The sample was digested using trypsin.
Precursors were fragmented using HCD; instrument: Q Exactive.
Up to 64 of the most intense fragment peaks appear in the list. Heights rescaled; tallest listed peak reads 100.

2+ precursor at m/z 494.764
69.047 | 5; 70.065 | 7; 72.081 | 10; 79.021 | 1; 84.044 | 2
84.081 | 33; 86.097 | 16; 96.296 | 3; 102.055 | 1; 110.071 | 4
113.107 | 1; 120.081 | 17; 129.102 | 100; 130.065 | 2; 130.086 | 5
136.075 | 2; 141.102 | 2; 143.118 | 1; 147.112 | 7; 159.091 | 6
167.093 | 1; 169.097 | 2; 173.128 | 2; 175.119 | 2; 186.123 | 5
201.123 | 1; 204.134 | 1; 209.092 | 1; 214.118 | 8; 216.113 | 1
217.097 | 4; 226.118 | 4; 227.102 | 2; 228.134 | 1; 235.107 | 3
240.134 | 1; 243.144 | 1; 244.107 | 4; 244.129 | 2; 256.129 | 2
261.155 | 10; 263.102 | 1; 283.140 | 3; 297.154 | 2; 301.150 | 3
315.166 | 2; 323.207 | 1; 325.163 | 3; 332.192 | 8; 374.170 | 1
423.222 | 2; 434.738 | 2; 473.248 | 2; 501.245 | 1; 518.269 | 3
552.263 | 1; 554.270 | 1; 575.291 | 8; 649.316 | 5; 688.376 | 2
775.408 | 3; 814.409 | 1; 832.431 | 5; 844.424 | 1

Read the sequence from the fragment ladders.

For precursor m/z 494.764 and charge 2+: neutral mass 987.513 Da.

From a start of water plus a proton (19.018), the y ions read from the C-terminal end:
y1 147.112: +128.094 = K
y2 261.155: +114.043 = N
y3 332.192: +71.037 = A
y4 518.269: +186.077 = W
y5 575.291: +57.022 = G
y6 688.376: +113.085 = L/I
y7 775.408: +87.032 = S
y8 832.431: +57.023 = G
Difference between MH+ and the last y ion: 156.09 = V with the terminal +57.02

Here is the b series, read from the N-terminus and starting from a proton (1.007):
b2 214.118: +213.111 = a gap that could be G + R, or N + V
b3 301.150: +87.032 = S

The peptide that matches is [+57.0215]-VGSLGWANK, with a calculated mass of 987.514 Da. The mass differences alone cannot distinguish L from I.

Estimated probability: 90%
Identified fragments:
147.112  y1 +K
261.155  y2 +N
332.192  y3 +A
518.269  y4 +W
575.291  y5 +G
688.376  y6 +L
775.408  y7 +S
832.431  y8 +G
214.118  b2 +[+57.0215]-VG
301.150  b3 +S
130.086  y1-NH3
243.144  y2-H2O
244.129  y2-NH3
315.166  y3-NH3
501.245  y4-NH3
283.140  b3-H2O
129.102  a1
186.123  a2
173.128  int SL-CO
201.123  int SL
216.113  int GW-CO
244.107  int GW
72.081  immonium V
84.081  immonium K-NH3
86.097  immonium L/I
159.091  immonium W